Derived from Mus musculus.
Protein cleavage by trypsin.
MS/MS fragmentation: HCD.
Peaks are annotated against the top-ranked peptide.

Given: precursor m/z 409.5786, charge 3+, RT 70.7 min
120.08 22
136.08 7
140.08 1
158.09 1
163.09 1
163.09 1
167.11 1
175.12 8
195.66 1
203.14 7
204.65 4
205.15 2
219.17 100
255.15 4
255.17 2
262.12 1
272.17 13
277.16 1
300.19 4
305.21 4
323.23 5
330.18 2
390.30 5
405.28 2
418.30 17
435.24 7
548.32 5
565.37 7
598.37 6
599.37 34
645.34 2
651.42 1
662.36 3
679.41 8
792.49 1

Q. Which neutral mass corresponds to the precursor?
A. First m/z − 1.00728, then × 3: 1225.714 Da.

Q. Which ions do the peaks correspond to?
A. 120.08 [imm. F]; 136.08 [imm. Y]; 158.09 [y1-17]; 175.12 [y1]; 255.15 [y2-17]; 272.17 [y2]; 305.21 [cleaved tag]; 390.30 [a1]; 418.30 [b1]; 435.24 [y3]; 548.32 [y4]; 565.37 [b2]; 645.34 [y5-17]; 651.42 [a3]; 662.36 [y5]; 679.41 [b3]; 792.49 [b4]

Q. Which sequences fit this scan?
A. [TMTpro]-IFNLYPR 0.99

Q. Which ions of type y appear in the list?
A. y1, y2, y3, y4 and y5.